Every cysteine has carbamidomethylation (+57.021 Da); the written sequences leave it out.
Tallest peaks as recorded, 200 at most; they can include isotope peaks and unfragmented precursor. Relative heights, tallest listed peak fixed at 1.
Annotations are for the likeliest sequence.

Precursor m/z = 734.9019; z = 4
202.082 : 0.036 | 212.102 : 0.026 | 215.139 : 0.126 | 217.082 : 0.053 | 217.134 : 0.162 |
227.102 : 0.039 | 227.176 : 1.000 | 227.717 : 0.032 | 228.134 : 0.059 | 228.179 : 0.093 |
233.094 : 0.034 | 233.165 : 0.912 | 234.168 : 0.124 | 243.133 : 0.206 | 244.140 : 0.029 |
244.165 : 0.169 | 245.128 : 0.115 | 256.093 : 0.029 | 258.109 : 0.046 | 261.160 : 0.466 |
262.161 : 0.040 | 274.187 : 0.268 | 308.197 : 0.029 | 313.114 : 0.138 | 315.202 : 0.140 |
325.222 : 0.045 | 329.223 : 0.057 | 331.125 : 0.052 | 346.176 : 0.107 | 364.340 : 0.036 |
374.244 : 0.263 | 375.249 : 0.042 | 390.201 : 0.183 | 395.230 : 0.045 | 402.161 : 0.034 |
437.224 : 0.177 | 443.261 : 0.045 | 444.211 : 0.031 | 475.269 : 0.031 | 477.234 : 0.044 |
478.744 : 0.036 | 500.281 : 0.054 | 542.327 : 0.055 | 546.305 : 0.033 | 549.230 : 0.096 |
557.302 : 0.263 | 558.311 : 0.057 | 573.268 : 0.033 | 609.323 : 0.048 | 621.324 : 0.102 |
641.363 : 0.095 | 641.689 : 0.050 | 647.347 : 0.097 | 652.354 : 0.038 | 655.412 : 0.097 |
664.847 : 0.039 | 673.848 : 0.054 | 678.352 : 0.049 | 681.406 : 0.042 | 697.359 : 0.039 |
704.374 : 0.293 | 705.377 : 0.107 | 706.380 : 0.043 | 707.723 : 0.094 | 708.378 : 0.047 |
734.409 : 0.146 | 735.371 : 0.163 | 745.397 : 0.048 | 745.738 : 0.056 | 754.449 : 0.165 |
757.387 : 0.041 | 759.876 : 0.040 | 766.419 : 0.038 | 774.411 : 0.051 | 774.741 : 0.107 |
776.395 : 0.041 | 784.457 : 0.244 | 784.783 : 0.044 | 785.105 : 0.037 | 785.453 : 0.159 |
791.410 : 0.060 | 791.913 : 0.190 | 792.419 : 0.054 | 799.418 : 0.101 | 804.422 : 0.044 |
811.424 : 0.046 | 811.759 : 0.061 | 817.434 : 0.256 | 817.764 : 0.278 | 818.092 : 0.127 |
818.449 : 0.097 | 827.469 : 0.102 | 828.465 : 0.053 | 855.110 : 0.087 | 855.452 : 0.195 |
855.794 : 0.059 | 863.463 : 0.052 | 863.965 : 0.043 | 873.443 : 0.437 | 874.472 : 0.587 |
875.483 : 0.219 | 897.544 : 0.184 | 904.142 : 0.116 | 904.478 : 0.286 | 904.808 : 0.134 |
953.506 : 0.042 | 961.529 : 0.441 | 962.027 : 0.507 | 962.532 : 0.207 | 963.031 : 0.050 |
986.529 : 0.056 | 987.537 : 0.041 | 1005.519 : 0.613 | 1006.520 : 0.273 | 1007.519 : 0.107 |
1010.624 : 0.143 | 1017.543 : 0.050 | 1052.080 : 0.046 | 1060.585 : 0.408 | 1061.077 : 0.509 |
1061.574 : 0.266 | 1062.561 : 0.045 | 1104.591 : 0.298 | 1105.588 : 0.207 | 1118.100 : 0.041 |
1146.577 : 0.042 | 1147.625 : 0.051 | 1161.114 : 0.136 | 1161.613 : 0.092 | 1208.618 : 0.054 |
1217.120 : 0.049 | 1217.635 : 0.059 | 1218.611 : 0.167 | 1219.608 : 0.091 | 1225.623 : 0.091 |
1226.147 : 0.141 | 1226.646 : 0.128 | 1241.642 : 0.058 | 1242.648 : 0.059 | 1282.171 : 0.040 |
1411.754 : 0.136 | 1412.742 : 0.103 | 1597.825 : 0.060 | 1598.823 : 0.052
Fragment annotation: 274.187 = y2 +VR; 500.281 = y4 +PE; 557.302 = y5 +G; 704.374 = y6 +F; 874.472 = y8 +GL; 1005.519 = y9 +M; 1104.591 = y10 +V; 1241.642 = y11 +H; 621.324 = y11²⁺; 1411.754 = y13 +GL; 1597.825 = y14 +W; 799.418 = y14²⁺; 863.463 = y15²⁺ +K; 961.529 = y17²⁺ +PV; 641.363 = y17³⁺; 745.397 = y20³⁺ +NPT; 1161.114 = y21²⁺ +S; 774.411 = y21³⁺; 1225.623 = y22²⁺ +E; 1282.171 = y23²⁺ +I; 855.110 = y23³⁺; 904.142 = y24³⁺ +F; 227.176 = b2 +LL; 374.244 = b3 +F; 817.434 = b7; 1060.585 = b19²⁺; 904.478 = y16-NH3²⁺; 1052.080 = y19-NH3²⁺; 1217.120 = y22-NH3²⁺; 202.082 = internal SN; 212.102 = internal NP; 215.139 = internal IE-CO; 217.082 = internal ES; 227.102 = internal PE; 233.165 = internal LF-CO; 243.133 = internal IE; 261.160 = internal LF; 313.114 = internal ESN-H2O; 325.222 = internal PVK; 331.125 = internal ESN; 390.201 = internal FIE; 395.230 = internal PTPV; 444.211 = internal IESN; 477.234 = internal FIES; 681.406 = internal PVKWGL; 228.179 = b2+i; 234.168 = internal LF-CO+i; 262.161 = internal LF+i; 375.249 = b3+i; 558.311 = y5+i; 705.377 = y6+i; 706.380 = y6+2i; 745.738 = y20³⁺+i; 774.741 = y21³⁺+i; 855.452 = y23³⁺+i; 855.794 = y23³⁺+2i; 863.965 = y15²⁺+i; 875.483 = y8+i; 962.027 = y17²⁺+i; 962.532 = y17²⁺+2i; 963.031 = y17²⁺+3i; 1006.520 = y9+i; 1007.519 = y9+2i; 1105.588 = y10+i; 1161.613 = y21²⁺+i; 1242.648 = y11+i; 1598.823 = y14+i
Rank 1: LLFIESNPTPVKWGLHVMGLFGPEVR
Est. probability: 99%
Modified residues: none; Explained intensity: 61%; Bond coverage: 19 of 25; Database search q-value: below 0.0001; Precursor neutral mass: 2935.578 Da
Probably mixed in: GSEQFPFGGEGVLIELVQAPK (3+, m/z 734.72): 244.165 = y2; 315.202 = y3; 402.161 = b4; 443.261 = y4; 542.327 = y5; 549.230 = b5; 655.412 = y6; 784.457 = y7; 897.544 = y8; 1010.624 = y9

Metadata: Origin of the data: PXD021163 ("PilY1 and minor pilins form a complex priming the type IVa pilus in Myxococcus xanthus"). The sample material stems from Myxococcus xanthus DK 1622. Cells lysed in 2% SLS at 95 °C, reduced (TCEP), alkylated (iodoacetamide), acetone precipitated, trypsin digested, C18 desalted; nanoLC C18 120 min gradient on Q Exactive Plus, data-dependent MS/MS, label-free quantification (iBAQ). Experimental condition: strain: DK1622 derivative. Digestion: trypsin.